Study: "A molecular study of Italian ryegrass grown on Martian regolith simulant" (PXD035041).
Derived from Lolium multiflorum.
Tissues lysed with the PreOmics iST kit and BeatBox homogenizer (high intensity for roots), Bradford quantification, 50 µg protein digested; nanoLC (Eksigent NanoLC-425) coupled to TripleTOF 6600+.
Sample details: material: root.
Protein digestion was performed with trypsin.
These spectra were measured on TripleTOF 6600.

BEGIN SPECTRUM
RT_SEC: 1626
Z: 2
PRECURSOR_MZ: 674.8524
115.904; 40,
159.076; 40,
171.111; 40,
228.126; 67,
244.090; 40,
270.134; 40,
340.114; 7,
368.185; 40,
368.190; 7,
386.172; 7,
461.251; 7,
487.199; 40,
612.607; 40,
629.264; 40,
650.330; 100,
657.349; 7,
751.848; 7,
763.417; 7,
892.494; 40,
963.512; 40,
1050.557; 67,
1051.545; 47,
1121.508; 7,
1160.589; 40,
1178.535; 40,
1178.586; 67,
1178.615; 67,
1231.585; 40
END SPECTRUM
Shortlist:
  VAGASAEILDSTSK - very high, 99%
Molecular formula: C56H97N15O23 | Theoretical neutral mass: 1347.6882 Da | Error: +1.5 ppm | Backbone bonds with an ion: 7 of 13 | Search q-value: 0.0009 | Neutral mass: 1347.690 Da | Residues whose order the peaks leave open: V1-A2, L9-K14
What each peak is: 159.076 [internal AS] | 171.111 [b2] | 228.126 [b3] | 368.190 [b5-H2O] | 650.330 [y6] | 763.417 [y7] | 892.494 [y8] | 963.512 [y9] | 1050.557 [y10] | 1051.545 [y10 iso1] | 1160.589 [y12-H2O] | 1178.586 [y12] | 1231.585 [y13-H2O]